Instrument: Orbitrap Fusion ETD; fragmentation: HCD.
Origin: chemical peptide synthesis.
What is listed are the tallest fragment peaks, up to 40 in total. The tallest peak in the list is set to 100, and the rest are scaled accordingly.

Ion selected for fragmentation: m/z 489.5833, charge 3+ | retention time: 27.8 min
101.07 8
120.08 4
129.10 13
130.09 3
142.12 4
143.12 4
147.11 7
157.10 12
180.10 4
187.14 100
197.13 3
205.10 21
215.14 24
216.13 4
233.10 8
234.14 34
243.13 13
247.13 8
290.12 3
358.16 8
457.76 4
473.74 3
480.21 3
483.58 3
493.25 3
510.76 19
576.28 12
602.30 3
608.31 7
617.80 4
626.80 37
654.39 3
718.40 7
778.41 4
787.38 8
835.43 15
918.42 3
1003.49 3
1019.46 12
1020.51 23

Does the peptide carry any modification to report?
No modifications to list.

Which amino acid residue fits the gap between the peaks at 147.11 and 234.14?
The residue mass of serine (S) is 87.03, which matches the gap of 87.03.

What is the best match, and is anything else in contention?
TITMGQGGIKMDSK
Confidence in the match: very strong, 99%

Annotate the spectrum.
a2 = 187.14, y12++ = 626.80, y2 = 234.14, b2 = 215.14, y10 = 1020.51, int TM-CO = 205.10, y10++ = 510.76, y8 = 835.43, y1-H2O = 129.10, y11++ = 576.28, immonium Q = 101.07, int TM = 233.10, y1 = 147.11, y5 = 608.31, y2-H2O = 216.13, y7 = 778.41, y12-H2O++ = 617.80, y1-NH3 = 130.09, y10-NH3 = 1003.49, prec-H2O+++ = 483.58, y9-NH3++ = 473.74, b2-H2O = 197.13, int TMG = 290.12

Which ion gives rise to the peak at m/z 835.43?
That's y8 at m/z 835.43, in other words the last 8 residues (GGIKMDSK), charge 1+.

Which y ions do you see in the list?
y1, y2, y5, y7, y8, y10, y11 and y12.

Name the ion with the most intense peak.
The ion a2 accounts for m/z 187.14: the first 2 residues (TI), charge 1+, minus CO.

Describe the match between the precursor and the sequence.
The expected m/z is 489.5829, making the error +0.8 ppm.